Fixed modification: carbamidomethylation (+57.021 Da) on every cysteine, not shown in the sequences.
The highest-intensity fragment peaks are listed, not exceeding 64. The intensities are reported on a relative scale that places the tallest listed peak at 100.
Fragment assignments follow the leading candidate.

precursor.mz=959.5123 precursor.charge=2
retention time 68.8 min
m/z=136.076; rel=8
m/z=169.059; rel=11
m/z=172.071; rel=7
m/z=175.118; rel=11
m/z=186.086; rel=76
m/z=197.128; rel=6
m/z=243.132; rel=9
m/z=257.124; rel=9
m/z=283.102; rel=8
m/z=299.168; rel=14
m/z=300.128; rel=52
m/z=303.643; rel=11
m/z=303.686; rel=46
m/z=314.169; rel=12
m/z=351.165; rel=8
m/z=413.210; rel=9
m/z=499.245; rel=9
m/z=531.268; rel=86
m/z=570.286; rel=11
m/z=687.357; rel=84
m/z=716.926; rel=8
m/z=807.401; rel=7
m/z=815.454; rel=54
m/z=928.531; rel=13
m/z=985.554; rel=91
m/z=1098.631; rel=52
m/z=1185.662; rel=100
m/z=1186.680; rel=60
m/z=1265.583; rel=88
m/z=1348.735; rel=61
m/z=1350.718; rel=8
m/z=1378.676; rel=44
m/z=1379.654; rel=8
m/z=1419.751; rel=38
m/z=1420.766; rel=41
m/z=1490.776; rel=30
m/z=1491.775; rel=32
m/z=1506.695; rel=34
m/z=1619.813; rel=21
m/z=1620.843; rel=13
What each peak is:
| m/z | ion |
|---|---|
| 1185.662 | y(11) |
| 985.554 | y(9) |
| 687.357 | y(6) |
| 186.086 | b(2) |
| 1348.735 | y(12) |
| 815.454 | y(7) |
| 1098.631 | y(10) |
| 1420.766 | y(13) 13C |
| 1419.751 | y(13) |
| 299.168 | b(3) |
| 928.531 | y(8) |
| 314.169 | LEA internal |
| 175.118 | y(1) |
| 570.286 | b(6) |
| 169.059 | b(2)-NH3 |
| 499.245 | b(5) |
| 243.132 | LE internal |
| 136.076 | immonium Y |
| 197.128 | PV internal |
Candidate: GQLEAAYSLGIKPVNAMR 99%
Modifications: none | Chemical formula: C84H140N24O25S | Bonds covered: 11 of 17 | Source protein: Amino acid ABC transporter permease (IGS65_005120, A0AAX1K187) | Protein positions: 125-142 | Taxon: Streptococcus mutans | Neutral mass: 1917.010 Da | Residues whose order the peaks leave open: G1-Q2, E4-A5, P13-M17

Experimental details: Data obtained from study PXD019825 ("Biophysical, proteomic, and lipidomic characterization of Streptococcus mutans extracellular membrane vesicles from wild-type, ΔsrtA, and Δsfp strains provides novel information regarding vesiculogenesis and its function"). The sample was prepared from Streptococcus mutans serotype C. The sample: material: cytoplasmic membrane; medium: Terleckyj defined medium; genotype: wild type. Proteins were digested with trypsin. Acquisition was done on Q Exactive HF.